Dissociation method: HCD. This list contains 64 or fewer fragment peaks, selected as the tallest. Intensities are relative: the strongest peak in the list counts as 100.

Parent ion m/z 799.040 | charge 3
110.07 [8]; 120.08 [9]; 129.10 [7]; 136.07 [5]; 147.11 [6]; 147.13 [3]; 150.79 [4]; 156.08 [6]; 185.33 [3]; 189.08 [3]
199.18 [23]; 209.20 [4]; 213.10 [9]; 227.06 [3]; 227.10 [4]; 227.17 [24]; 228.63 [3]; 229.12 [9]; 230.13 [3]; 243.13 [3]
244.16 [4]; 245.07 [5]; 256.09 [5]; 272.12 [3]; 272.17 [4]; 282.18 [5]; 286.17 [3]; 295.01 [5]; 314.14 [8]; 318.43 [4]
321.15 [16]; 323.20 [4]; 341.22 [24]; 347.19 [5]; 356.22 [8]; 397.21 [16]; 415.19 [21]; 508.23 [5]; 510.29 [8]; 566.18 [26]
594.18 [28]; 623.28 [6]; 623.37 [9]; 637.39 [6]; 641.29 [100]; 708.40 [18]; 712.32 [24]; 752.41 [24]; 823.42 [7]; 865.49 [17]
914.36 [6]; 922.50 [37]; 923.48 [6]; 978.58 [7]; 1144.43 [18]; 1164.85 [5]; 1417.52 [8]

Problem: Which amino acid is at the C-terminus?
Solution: Histidine, written H.

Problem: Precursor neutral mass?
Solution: The value is 2394.098 Da, the product of (m/z − 1.00728) and 3.

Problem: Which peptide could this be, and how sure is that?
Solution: ILQ[Deamidated]PALDLLGSEDDDSAPETTGH (high, 99%)

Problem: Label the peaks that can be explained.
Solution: 110.07 immonium H, 156.08 y1, 199.18 a2, 213.10 y2, 227.06 internal-ED-H2O, 227.10 internal-Q[Deamidated]P, 227.17 b2, 229.12 internal-LD, 243.13 internal-LQ[Deamidated], 245.07 internal-ED, 282.18 internal-PAL, 314.14 y3, 321.15 y6²⁺, 356.22 b3, 397.21 internal-PALD, 415.19 y4, 510.29 internal-PALDL, 623.28 y6-H2O, 623.37 internal-PALDLL, 637.39 b6, 641.29 y6, 712.32 y7, 752.41 b7, 865.49 b8, 978.58 b9, 1144.43 y11, 1417.52 y14